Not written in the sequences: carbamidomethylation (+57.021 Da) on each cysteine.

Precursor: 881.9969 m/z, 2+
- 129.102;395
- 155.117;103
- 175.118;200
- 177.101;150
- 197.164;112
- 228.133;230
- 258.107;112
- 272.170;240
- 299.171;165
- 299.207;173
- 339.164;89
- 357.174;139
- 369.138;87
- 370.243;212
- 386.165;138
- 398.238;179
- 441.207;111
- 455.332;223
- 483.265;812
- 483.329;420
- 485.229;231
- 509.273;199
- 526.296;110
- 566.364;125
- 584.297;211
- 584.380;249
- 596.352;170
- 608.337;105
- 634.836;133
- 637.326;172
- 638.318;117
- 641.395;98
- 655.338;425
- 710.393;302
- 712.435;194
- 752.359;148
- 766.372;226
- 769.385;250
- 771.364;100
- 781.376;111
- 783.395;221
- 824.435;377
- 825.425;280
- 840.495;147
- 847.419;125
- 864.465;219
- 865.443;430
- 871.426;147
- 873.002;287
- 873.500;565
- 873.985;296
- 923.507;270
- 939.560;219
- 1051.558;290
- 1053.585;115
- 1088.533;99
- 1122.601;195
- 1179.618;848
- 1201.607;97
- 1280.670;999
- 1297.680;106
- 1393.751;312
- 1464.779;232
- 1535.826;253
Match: KVAALTGAQVNNLPNPR (prob. 99%)
Molecular formula: C76H131N25O23 | Mass error: -3.2 ppm | Bond coverage: 14 of 16 | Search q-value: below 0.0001 | Observed mass: 1761.979 Da | Order taken from the database: K1-V2, P14-N15
Annotated peaks: y1 at 175.118 | int. QV at 228.133 | y2 at 272.170 | int. AQV at 299.171 | b3 at 299.207 | b4 at 370.243 | a5 at 455.332 | y4 at 483.265 | b5 at 483.329 | b6-H2O at 566.364 | b6 at 584.380 | y5 at 596.352 | b7 at 641.395 | y6 at 710.393 | b8 at 712.435 | y7 at 824.435 | b9 at 840.495 | prec-H2O 2+ at 873.002 | prec-H2O 2+ iso1 at 873.500 | y8 at 923.507 | b10 at 939.560 | y9 at 1051.558 | b11 at 1053.585 | y10 at 1122.601 | y11 at 1179.618 | y12 at 1280.670 | y13 at 1393.751 | y14 at 1464.779 | y15 at 1535.826

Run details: Sample conditions: organism: Synechococcus; treatment: cyanophage infection. The digesting enzyme was trypsin. Setup: Q Exactive, HCD.